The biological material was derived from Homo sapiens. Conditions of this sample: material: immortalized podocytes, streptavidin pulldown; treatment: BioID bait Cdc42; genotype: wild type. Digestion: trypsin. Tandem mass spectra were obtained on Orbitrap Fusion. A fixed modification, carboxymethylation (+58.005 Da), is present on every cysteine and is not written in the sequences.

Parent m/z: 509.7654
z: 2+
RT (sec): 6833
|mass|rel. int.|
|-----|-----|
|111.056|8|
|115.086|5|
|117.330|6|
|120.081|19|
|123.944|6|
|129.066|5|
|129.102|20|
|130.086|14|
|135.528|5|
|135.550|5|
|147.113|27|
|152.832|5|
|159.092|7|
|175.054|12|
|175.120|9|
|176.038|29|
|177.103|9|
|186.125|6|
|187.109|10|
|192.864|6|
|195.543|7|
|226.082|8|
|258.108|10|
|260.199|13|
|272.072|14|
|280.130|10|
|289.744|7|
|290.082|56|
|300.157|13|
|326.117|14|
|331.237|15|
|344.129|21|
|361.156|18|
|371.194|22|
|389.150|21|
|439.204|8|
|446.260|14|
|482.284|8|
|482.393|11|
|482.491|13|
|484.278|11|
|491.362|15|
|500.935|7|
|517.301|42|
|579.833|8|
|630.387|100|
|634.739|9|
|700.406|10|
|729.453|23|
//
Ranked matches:
1. [Formyl]-M[Oxidation]NVLADALK [90%]
Intensity explained: 62%
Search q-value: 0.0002
Neutral mass: 1017.516 Da
Order not shown by the fragments: none
Interpreted peaks:
129.102 → y1-H2O
130.086 → y1-NH3
147.113 → y1
176.038 → b1
226.082 → b2-CH4SO
258.108 → internal-ADA
260.199 → y2
272.072 → b2-H2O
290.082 → b2
300.157 → internal-LAD
331.237 → y3
361.156 → a3
371.194 → internal-LADA
389.150 → b3
446.260 → y4
517.301 → y5
630.387 → y6
729.453 → y7